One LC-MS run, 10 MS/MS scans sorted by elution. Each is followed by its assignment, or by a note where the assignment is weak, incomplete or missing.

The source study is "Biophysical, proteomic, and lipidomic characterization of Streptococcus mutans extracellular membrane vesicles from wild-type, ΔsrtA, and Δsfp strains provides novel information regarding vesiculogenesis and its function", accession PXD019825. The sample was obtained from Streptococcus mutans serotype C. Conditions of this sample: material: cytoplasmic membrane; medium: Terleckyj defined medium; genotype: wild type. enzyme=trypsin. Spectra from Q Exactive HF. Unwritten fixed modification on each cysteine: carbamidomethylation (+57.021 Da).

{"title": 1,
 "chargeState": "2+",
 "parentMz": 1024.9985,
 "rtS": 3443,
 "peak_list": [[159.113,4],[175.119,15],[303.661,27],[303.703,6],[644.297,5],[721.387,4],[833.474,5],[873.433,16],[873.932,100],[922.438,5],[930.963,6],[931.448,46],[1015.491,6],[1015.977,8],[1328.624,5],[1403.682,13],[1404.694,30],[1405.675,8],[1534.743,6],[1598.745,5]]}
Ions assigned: no ion series assigned
Putative peptide: unassigned

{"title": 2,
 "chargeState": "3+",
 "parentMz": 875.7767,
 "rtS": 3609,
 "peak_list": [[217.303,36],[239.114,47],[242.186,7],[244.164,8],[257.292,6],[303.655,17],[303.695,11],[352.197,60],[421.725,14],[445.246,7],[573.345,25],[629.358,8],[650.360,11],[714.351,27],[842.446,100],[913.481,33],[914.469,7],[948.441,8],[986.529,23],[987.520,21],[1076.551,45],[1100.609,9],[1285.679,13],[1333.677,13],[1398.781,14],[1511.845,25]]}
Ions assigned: {"573.345": "y5", "842.446": "y8", "421.725": "y8++", "913.481": "y9", "1076.551": "y10", "1333.677": "y13", "242.186": "b2", "445.246": "internal IYAP"}
Putative peptide: IKVDDYQETSISGIYAPGDVNGRK (good, 90%)
Molecular formula: C114H181N31O40
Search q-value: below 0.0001
Protein: Dihydrolipoyl dehydrogenase (lpdA, A0AAX1K1Q3)
Location: 404-427

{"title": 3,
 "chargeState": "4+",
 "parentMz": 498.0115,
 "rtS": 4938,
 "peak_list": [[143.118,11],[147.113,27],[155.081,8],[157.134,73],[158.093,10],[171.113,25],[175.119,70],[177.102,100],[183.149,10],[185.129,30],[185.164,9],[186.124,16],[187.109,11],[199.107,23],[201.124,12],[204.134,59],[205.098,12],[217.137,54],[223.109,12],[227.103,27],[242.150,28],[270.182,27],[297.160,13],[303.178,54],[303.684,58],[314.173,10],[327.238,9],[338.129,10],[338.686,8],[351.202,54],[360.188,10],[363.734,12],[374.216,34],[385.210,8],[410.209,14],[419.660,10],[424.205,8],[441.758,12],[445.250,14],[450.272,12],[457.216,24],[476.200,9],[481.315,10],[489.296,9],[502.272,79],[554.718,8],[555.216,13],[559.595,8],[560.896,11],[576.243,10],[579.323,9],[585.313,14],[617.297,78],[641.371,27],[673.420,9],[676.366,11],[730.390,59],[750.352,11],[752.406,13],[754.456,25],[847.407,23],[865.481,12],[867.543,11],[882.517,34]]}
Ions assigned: no ion series assigned
Putative peptide: no peptide assigned

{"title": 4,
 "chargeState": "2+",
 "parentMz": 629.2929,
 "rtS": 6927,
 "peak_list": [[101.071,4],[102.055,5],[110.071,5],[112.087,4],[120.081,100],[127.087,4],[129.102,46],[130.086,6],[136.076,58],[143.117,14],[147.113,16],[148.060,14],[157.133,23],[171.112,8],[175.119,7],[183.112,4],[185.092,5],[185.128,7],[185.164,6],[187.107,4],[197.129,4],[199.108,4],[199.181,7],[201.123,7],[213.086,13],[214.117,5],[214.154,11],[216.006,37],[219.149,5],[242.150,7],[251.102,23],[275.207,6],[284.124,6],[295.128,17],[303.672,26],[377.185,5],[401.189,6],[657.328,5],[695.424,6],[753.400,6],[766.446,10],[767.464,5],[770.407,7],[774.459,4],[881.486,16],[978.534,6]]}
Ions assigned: {"148.060": "y1", "295.128": "y2", "401.189": "b3", "377.185": "internal VNY", "102.055": "imm. E", "120.081": "imm. F", "136.076": "imm. Y"}
Putative peptide: VWDSVVNYFE (speculative, 25%)

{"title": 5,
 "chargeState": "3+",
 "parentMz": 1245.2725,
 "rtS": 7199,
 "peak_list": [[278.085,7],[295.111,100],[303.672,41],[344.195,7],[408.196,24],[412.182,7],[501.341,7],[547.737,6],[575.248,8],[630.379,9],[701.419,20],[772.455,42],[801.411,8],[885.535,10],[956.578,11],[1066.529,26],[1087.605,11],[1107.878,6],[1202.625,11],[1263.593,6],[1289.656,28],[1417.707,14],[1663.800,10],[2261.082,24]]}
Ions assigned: {"501.341": "y4", "630.379": "y5", "701.419": "y6", "772.455": "y7", "885.535": "y8", "956.578": "y9", "1087.605": "y10", "1202.625": "y11", "1289.656": "y12", "2261.082": "y23", "1263.593": "y25++", "1663.800": "y32++", "295.111": "b2", "408.196": "b3", "344.195": "b3-CH4SO", "412.182": "internal PNAE"}
Putative peptide: FM(+15.99)LPNAEYLIHQPMGGTGGGTQQSDMAIAAEQLLK (good, 90%)
Molecular formula: C162H257N43O52S3
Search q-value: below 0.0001
Protein: ATP-dependent Clp protease proteolytic subunit (clpP, Q8DST7)
Location: 111-145

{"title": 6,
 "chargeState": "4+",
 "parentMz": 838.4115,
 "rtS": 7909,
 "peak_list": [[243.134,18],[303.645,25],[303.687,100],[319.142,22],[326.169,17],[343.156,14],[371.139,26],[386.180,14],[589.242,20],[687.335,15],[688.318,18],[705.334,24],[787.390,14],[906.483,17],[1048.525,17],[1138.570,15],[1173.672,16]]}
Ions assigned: {"906.483": "y7", "705.334": "b6", "371.139": "b3-NH3", "589.242": "b5-NH3", "687.335": "b6-H2O", "688.318": "b6-NH3", "787.390": "b7-NH3", "326.169": "internal PVE"}
Putative peptide: QVCFAVVPVENSIEGSVHETFDYLFHQAK (tentative, 60%)

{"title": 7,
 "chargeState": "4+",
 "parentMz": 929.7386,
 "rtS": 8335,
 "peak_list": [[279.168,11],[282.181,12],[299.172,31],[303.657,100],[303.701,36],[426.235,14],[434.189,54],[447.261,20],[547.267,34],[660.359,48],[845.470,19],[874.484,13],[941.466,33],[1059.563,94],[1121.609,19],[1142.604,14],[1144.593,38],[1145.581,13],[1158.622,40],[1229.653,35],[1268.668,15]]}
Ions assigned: {"434.189": "y4", "547.267": "y5", "660.359": "y6", "874.484": "y8", "1059.563": "y10", "1158.622": "y11", "1229.653": "y12", "299.172": "b3", "1142.604": "b11", "941.466": "b9-NH3"}
Putative peptide: QGIESTKDVIALNVAGGLDIYDDVAVGQTILIDDGK (good, 90%)
Molecular formula: C162H267N41O58
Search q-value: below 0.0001
Protein: Pyruvate kinase (pyk, A0AAX1K3G1)
Location: 120-155

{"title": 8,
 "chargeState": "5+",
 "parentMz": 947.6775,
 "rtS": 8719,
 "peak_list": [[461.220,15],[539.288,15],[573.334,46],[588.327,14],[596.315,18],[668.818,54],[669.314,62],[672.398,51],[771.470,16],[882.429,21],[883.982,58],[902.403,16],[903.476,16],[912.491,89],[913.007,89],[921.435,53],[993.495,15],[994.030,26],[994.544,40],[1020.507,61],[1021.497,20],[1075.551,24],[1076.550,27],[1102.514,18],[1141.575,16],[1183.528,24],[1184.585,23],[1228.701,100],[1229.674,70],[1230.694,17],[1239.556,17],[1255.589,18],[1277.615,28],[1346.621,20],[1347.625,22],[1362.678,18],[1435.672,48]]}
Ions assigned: no ion series assigned
Putative peptide: unknown

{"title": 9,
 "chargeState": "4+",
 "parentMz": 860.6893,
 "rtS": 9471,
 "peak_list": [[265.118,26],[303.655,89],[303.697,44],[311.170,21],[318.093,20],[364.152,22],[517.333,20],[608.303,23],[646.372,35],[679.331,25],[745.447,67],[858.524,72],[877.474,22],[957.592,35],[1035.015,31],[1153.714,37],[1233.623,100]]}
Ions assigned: no ion series assigned
Putative peptide: no peptide assigned

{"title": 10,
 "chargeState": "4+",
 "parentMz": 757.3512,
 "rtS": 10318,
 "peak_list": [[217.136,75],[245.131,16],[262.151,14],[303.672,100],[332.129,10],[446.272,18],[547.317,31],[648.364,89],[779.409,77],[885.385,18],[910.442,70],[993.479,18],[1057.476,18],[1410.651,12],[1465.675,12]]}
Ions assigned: {"262.151": "y2", "446.272": "y4", "547.317": "y5", "648.364": "y6", "779.409": "y7", "910.442": "y8", "1057.476": "y9", "245.131": "b2", "1410.651": "b12", "993.479": "y9-CH4SO", "217.136": "a2", "332.129": "internal MEA"}
Putative peptide: IMEAEIIHMIDNIDAEMM(+15.99)MMTTALSR (good, 85%)
Molecular formula: C125H212N32O42S6
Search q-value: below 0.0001
Protein: 3'-5' exoribonuclease YhaM family protein (IGS65_006085, A0AAX1K0H1)
Location: 264-289